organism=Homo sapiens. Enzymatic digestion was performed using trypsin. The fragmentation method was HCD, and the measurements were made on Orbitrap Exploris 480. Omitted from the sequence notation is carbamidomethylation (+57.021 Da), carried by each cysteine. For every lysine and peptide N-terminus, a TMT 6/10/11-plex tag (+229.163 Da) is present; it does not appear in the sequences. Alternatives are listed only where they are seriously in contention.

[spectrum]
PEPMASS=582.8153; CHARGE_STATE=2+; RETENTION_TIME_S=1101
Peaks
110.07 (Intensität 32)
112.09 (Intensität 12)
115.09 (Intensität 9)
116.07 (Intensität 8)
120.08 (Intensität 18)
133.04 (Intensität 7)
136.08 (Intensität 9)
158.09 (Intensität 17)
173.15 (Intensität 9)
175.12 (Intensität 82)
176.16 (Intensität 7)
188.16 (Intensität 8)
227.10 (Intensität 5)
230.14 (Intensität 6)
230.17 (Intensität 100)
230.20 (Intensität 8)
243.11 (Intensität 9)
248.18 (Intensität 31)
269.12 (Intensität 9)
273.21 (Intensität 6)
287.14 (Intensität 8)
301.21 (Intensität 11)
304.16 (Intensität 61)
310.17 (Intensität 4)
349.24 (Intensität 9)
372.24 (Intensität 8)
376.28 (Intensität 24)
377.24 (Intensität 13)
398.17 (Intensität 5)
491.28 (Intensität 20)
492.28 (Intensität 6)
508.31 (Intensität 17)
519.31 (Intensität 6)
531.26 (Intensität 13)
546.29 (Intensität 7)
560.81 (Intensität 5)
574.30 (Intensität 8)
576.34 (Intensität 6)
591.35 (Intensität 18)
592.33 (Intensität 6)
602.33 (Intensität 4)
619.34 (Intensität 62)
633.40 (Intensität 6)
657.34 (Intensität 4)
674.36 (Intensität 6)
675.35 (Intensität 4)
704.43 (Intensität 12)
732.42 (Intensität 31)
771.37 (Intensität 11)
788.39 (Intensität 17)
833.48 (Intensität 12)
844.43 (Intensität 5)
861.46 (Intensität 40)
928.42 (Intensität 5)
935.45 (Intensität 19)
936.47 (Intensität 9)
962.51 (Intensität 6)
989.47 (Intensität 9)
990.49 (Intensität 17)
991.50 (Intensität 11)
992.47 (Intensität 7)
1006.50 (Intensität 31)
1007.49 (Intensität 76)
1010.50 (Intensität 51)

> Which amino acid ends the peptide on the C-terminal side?
Arginine, symbol R.

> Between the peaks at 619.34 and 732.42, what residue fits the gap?
The distance between the peaks is 113.08, which fits the residue mass of leucine or isoleucine (L/I), 113.08.

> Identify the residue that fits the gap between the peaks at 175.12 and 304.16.
Gap of 129.04 observed, consistent with residue mass 129.04 for glutamate (E).

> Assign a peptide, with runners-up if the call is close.
- FNQLEER (high)

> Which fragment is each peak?
175.12 [y1+], 304.16 [y2+], 546.29 [y4+], 788.39 [y6+], 377.24 [b1+], 491.28 [b2+], 619.34 [b3+], 732.42 [b4+], 861.46 [b5+], 158.09 [y1-NH3+], 287.14 [y2-NH3+], 844.43 [b5-NH3+], 349.24 [a1+], 704.43 [a4+], 574.30 [parent-NH3++], 112.09 [immonium R-NH3], 120.08 [immonium F], 230.17 [intact tag]